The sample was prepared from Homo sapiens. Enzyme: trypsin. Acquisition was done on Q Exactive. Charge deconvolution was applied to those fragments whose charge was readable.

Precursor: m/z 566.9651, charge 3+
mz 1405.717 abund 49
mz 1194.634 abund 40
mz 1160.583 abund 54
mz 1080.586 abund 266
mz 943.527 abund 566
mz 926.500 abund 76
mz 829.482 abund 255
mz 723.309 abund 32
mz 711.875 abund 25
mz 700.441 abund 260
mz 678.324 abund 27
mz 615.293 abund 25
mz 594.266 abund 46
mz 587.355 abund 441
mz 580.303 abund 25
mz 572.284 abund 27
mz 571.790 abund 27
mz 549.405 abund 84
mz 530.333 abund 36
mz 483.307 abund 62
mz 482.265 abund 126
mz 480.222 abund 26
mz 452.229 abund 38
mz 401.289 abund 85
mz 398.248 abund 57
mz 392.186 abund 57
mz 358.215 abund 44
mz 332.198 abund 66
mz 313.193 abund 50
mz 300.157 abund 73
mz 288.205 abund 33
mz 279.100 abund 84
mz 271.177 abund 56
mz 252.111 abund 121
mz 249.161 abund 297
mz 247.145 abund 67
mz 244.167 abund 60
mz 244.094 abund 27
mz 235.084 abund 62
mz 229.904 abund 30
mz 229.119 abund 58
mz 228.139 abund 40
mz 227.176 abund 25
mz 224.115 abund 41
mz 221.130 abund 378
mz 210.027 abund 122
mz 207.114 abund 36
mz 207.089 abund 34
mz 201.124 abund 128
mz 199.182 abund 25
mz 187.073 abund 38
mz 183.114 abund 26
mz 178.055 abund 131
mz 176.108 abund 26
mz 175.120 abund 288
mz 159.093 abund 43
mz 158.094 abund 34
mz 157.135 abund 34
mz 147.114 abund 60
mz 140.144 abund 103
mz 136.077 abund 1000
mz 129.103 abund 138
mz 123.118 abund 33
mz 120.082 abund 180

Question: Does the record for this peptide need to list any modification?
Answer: None.

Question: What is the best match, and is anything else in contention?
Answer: {"LYDLNHNEIGELIR": 0.99}

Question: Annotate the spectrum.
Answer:
- 136.08: immonium Y
- 158.09: y1-NH3
- 175.12: y1
- 187.07: internal GE
- 199.18: internal LI-CO
- 201.12: internal DL-CO
- 224.12: internal NH-CO
- 227.18: internal LI
- 229.12: internal DL
- 244.09: internal NE
- 249.16: a2
- 252.11: internal NH
- 271.18: y2-NH3
- 279.10: internal YD
- 288.21: y2
- 300.16: internal EIG
- 392.19: b3
- 401.29: y3
- 480.22: internal DLNH
- 530.33: y4
- 587.36: y5
- 700.44: y6
- 711.88: y12++
- 829.48: y7
- 926.50: y8-NH3
- 943.53: y8
- 1080.59: y9
- 1194.63: y10
- 1405.72: y12-NH3

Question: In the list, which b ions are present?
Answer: b3.

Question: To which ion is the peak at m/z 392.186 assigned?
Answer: That's b3 at m/z 392.186, in other words the first 3 residues (LYD), charge 1+.

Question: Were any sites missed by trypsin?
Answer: Missed sites: 0.